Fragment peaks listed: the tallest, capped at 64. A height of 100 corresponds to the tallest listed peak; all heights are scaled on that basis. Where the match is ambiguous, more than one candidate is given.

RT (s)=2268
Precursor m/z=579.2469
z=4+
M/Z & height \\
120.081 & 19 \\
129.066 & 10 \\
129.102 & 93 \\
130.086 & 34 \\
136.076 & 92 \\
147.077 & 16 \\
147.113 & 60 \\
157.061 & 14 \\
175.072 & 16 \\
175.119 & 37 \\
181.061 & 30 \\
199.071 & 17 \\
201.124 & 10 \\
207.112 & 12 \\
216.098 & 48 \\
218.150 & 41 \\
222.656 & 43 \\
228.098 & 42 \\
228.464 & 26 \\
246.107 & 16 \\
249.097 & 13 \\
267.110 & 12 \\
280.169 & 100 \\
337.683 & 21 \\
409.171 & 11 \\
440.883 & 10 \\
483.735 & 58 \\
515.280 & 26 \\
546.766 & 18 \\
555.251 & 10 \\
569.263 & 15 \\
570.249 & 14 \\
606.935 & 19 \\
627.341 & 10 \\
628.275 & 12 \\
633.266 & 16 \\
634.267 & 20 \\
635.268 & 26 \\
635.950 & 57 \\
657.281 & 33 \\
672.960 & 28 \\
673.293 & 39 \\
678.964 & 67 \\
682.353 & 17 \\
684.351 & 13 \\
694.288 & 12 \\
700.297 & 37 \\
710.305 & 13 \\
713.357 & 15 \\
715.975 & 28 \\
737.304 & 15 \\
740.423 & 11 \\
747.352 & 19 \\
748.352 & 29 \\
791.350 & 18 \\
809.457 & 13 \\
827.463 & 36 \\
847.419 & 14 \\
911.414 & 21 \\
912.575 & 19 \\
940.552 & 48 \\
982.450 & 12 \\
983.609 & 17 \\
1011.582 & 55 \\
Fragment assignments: y1 +R = 175.119, y3²⁺ +RL = 222.656, y4²⁺ +D = 280.169, y5²⁺ +D = 337.683, y7²⁺ +YE = 483.735, y14³⁺ = 628.275, y15³⁺ +S = 657.281, y16³⁺ +E = 700.297, b2 +SQ = 216.098, b2-NH3 = 199.071, Y immonium = 136.076
Best match: SQESGYYDRM[Oxidation]DYEDDRLR
Reliability: probable
Elemental formula: C95H140N28O38S; Calculated mass: 2312.9604 Da; From protein: Matrin-3 (MATR3, P43243); Residues: 208-225; Taxon: Homo sapiens; Precursor neutral mass: 2312.958 Da; Stretches of unproven order: S1-Q2, G5-D11, Y12-E13, R16-L17

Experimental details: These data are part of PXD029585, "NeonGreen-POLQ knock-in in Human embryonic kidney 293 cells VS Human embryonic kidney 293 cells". Sample source (organism): Homo sapiens. The sample: strain: HEK-293T; material: nuclear extract; extract: mNeonGreen-Trap immunoprecipitation. Peptides were produced with trypsin as the protease. The fragmentation method was HCD, and the measurements were made on Orbitrap Exploris 480.